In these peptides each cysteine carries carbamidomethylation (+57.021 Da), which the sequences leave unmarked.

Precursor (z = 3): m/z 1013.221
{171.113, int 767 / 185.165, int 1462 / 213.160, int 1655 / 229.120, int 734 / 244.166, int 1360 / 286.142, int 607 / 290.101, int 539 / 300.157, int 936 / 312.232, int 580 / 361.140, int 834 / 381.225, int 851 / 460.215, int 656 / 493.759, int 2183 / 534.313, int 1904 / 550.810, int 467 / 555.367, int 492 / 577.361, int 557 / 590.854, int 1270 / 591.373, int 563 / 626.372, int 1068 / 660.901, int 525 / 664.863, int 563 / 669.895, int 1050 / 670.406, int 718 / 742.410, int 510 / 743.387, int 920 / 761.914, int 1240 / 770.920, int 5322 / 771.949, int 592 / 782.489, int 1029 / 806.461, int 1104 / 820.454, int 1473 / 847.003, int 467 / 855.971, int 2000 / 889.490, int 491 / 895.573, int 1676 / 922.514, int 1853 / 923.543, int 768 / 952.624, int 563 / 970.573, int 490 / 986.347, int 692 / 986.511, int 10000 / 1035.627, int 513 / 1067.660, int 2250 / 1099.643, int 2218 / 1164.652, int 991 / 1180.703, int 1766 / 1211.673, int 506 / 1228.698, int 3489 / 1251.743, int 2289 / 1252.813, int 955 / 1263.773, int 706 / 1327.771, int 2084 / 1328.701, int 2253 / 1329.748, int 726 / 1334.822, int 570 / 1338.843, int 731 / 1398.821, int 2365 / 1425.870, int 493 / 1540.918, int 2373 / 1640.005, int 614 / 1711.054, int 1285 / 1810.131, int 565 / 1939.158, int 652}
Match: LVVSRGGLLGDLASSDVAVELPFTLM(+15.99)HPK [secure]
Molecular formula: C136H225N35O41S
Theoretical neutral mass: 3036.6318 Da
Intensity explained: 54%
Bond coverage: 14 of 28
Taxon: Homo sapiens
Measured neutral mass: 3036.641 Da
Order not shown by the fragments: L1-V2, S4-L8, G10-D11, S15-D16, V19-L21, P22-M26, P28-K29
Fragment ions: 244.166 is y2 | 381.225 is y3 | 986.511 is y8 | 493.759 is y8^2+ | 213.160 is b2 | 312.232 is b3 | 782.489 is b8 | 895.573 is b9 | 534.313 is b11^2+ | 1180.703 is b12 | 590.854 is b12^2+ | 1251.743 is b13 | 626.372 is b13^2+ | 669.895 is b14^2+ | 770.920 is b16^2+ | 820.454 is b17^2+ | 855.971 is b18^2+ | 922.514 is y8-CH4SO | 761.914 is b16-H2O^2+ | 185.165 is a2 | 171.113 is internal-GL | 229.120 is internal-DL | 286.142 is internal-LGD | 290.101 is internal-SSD | 300.157 is internal-DLA

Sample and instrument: Sampled organism(s): Homo sapiens. Peptides were generated by digestion with trypsin. The method of fragmentation was HCD.